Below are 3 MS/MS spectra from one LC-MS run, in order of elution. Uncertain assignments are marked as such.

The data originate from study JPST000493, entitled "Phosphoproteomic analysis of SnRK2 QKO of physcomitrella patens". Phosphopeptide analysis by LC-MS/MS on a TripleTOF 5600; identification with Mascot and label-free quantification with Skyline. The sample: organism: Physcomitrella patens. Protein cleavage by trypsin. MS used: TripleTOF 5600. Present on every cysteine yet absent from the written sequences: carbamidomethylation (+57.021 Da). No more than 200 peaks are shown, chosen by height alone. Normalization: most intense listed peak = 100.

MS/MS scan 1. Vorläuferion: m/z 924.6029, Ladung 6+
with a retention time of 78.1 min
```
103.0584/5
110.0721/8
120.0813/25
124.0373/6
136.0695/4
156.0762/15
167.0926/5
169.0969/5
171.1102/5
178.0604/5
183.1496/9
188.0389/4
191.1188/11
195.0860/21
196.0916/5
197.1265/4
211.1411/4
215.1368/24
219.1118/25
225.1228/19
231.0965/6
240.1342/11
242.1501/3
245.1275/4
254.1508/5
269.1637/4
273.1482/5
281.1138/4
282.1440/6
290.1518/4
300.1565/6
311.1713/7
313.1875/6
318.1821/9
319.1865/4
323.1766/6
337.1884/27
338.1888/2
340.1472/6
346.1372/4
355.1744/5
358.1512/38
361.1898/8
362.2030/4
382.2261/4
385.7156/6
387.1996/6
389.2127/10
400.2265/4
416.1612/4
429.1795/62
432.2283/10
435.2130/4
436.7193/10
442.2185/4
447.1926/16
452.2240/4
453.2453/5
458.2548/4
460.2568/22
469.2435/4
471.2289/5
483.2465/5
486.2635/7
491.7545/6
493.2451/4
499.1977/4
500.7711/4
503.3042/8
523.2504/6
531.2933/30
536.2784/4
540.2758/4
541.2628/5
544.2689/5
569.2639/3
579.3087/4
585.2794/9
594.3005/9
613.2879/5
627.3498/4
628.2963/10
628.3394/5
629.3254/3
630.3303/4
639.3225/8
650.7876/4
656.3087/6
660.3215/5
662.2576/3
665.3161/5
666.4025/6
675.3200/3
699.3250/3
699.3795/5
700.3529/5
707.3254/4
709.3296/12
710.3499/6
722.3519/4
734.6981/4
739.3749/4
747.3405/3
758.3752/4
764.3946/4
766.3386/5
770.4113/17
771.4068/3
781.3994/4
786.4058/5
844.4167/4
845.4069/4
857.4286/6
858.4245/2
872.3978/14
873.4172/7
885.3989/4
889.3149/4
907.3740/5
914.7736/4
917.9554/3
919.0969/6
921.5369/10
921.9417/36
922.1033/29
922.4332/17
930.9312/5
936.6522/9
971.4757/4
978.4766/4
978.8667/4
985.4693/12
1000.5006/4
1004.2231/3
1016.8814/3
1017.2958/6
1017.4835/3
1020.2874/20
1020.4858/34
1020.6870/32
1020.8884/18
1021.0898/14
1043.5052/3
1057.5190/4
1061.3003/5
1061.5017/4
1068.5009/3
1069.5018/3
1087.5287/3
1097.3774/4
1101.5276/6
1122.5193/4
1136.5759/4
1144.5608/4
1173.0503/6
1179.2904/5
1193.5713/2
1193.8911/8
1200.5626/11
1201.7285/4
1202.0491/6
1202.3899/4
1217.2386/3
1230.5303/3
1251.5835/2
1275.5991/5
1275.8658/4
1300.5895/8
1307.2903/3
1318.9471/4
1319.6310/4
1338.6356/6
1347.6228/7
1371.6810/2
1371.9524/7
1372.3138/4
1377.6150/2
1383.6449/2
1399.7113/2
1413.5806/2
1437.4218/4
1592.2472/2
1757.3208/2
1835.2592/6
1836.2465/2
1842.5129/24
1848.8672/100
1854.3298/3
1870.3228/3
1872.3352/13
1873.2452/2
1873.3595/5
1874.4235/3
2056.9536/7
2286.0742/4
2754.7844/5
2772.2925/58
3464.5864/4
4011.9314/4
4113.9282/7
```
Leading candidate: not identified
Precursor neutral mass: 5541.574 Da

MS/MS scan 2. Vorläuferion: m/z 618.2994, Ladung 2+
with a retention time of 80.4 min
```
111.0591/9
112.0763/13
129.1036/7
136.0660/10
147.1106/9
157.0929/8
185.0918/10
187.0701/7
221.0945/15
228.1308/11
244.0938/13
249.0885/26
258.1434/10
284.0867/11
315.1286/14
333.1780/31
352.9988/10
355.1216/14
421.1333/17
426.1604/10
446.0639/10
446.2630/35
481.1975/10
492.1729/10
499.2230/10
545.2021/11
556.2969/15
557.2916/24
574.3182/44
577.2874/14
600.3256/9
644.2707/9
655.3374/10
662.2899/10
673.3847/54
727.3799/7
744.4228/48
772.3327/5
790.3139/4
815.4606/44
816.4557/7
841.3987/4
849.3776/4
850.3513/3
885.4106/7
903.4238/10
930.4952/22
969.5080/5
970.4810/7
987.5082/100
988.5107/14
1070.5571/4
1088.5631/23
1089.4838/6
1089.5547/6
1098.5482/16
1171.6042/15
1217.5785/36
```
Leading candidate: no confident match
Precursor neutral mass: 1234.584 Da

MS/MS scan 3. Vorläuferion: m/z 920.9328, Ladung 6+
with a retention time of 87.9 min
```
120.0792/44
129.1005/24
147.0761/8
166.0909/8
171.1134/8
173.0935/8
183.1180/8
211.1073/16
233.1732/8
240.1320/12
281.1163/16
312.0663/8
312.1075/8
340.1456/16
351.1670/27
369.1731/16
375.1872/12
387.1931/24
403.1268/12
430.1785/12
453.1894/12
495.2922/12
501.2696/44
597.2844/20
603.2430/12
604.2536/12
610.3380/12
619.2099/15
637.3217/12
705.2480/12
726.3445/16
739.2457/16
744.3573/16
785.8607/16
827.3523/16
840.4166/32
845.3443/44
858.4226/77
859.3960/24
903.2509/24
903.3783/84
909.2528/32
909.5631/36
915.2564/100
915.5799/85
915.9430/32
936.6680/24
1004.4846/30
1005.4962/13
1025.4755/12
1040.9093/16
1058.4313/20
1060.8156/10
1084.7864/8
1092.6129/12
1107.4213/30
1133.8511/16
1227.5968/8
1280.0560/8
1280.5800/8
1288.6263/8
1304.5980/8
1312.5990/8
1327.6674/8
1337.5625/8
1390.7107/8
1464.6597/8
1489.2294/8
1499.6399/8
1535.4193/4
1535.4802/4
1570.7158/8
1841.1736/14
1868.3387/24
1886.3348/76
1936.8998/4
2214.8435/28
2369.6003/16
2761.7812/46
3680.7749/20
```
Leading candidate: no confident match
Precursor neutral mass: 5519.553 Da